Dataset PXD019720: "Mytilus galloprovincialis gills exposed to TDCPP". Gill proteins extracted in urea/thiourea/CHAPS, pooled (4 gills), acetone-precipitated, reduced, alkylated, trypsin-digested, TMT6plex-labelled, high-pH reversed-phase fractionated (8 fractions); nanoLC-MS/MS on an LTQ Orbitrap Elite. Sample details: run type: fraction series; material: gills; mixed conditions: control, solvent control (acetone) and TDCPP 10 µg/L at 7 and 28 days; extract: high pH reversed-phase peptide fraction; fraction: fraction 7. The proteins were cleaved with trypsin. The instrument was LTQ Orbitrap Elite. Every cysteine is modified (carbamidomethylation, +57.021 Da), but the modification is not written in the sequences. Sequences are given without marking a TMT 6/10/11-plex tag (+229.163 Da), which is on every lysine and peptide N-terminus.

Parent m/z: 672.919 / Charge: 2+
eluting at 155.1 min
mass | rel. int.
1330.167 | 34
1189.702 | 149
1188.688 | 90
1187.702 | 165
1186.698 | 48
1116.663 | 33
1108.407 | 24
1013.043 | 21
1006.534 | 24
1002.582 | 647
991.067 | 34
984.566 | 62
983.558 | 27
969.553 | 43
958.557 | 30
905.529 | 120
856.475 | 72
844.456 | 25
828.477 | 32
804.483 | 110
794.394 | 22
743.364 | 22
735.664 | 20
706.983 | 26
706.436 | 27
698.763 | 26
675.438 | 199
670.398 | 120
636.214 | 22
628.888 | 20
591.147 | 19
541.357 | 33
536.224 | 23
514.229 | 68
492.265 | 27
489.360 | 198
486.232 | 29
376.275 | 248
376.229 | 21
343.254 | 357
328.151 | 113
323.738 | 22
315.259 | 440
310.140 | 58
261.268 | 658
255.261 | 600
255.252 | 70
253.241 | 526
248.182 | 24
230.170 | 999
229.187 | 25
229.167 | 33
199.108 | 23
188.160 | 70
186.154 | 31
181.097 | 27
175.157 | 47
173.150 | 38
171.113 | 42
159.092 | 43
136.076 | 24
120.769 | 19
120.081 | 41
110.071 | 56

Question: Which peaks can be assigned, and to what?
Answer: 159.09 W immonium, 230.17 tag ion, 310.14 internal-PTE-H2O, 315.26 a(1), 328.15 internal-PTE, 343.25 b(1), 376.28 y(1), 489.36 y(2), 514.23 internal-PTEW, 541.36 b(3), 670.40 b(4), 675.44 y(3), 804.48 y(4), 828.48 a(5), 856.48 b(5), 905.53 y(5), 969.55 b(6), 984.57 y(6)-H2O, 1002.58 y(6)

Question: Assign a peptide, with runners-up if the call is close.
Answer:
* LPTEWLK (confidence 99%)

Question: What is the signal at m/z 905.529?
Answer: m/z: 905.529 | Ion: y(5) | Description: the last 5 residues (TEWLK), charge 1+

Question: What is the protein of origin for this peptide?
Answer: Dynein heavy chain, axonemal (MGAL_10B021049, A0A8B6GFB5), residues 203 to 209 (not unique: other genes encoding it, 1).